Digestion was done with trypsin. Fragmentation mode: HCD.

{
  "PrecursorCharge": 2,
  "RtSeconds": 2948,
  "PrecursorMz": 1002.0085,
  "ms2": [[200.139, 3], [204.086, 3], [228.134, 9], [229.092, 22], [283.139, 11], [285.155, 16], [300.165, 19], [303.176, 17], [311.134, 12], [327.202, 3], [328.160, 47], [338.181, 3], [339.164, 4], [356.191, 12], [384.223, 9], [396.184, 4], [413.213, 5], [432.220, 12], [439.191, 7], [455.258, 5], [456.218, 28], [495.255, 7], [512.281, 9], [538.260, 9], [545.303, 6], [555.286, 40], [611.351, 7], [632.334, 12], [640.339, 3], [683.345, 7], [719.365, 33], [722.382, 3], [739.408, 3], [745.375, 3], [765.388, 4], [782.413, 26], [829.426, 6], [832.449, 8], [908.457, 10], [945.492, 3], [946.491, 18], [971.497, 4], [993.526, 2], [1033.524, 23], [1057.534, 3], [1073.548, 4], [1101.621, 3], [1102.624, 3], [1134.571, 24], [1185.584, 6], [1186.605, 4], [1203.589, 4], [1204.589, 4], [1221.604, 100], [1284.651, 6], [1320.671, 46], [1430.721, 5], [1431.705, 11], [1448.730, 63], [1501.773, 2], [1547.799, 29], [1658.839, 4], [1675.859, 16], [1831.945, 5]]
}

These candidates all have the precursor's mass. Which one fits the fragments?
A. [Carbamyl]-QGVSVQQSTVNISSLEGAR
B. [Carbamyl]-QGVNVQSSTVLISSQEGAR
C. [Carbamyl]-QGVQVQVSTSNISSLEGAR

Choose C, [Carbamyl]-QGVQVQVSTSNISSLEGAR.

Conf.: 99%
Marked peaks: 200.139 -> int(VQ-28), 228.134 -> int(VQ), 229.092 -> b2, 285.155 -> int(GVQ), 300.165 -> a3, 303.176 -> y3, 311.134 -> b3-17, 327.202 -> int(VQV), 328.160 -> b3, 356.191 -> int(QVQ), 384.223 -> int(GVQV), 432.220 -> y4, 439.191 -> b4-17, 455.258 -> int(VQVQ), 456.218 -> b4, 538.260 -> b5-17, 545.303 -> y5, 555.286 -> b5, 632.334 -> y6, 683.345 -> b6, 719.365 -> y7, 765.388 -> b7-17, 782.413 -> b7, 829.426 -> y16-18^2+, 832.449 -> y8, 946.491 -> y9, 1033.524 -> y10, 1134.571 -> y11, 1203.589 -> y12-18, 1204.589 -> y12-18 13C, 1221.604 -> y12, 1284.651 -> b12, 1320.671 -> y13, 1430.721 -> y14-18, 1431.705 -> y14-17, 1448.730 -> y14, 1547.799 -> y15, 1658.839 -> y16-17, 1675.859 -> y16, 1831.945 -> y18